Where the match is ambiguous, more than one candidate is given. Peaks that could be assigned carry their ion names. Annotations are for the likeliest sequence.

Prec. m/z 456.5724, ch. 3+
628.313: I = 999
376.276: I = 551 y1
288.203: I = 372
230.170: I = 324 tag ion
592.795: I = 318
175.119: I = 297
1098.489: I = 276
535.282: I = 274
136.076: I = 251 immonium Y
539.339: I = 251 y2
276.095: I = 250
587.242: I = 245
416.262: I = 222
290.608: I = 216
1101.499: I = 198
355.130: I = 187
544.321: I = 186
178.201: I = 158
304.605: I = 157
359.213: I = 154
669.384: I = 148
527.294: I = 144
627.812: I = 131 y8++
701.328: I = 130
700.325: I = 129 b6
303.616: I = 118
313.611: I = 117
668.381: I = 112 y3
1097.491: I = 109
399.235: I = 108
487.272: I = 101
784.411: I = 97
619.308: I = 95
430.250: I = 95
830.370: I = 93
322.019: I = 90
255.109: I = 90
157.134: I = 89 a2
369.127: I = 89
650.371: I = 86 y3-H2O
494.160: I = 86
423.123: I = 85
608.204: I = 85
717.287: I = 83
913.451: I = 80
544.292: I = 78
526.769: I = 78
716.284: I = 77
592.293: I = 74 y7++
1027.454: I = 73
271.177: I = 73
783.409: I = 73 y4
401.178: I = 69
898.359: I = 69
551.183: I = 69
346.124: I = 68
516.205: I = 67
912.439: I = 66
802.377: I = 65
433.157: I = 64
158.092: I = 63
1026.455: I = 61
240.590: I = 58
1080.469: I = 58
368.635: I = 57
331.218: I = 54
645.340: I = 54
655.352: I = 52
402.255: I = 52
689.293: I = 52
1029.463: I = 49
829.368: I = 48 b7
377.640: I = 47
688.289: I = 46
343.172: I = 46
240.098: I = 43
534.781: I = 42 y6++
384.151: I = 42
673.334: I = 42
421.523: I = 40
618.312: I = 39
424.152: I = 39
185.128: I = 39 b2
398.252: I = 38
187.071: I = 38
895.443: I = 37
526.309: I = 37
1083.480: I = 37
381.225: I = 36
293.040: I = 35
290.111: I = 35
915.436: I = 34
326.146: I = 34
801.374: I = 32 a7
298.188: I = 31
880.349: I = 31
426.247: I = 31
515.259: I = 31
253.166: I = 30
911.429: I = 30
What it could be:
1) IADREDEYK[TMT6plex] (prob. 99%)
Modifications: a TMT 6/10/11-plex tag on K9
Formula: C56[13C]4H95N14[15N]O21
Monoisotopic mass: 1366.6931 Da
Precursor error: +1.6 ppm
Explained intensity: 20%
Bonds covered: 7 of 8
Protein match: Splicing factor 3B subunit 1 (Sf3b1, Q99NB9)
Protein's organism: Mus musculus
Measured neutral mass: 1366.695 Da

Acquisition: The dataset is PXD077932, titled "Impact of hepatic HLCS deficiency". Organism: Mus musculus. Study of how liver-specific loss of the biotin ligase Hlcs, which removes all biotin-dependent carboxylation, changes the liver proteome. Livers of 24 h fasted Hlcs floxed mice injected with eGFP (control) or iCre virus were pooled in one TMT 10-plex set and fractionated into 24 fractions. The sample: run type: fraction series; material: liver; genotype: Hlcs floxed; time: 24 h fasted; tmt mix: eGFP-injected control and iCre-injected Hlcs liver knockout; fraction: 17. The proteins were cleaved with trypsin. The instrument was Orbitrap Fusion Lumos, and the fragmentation method was HCD.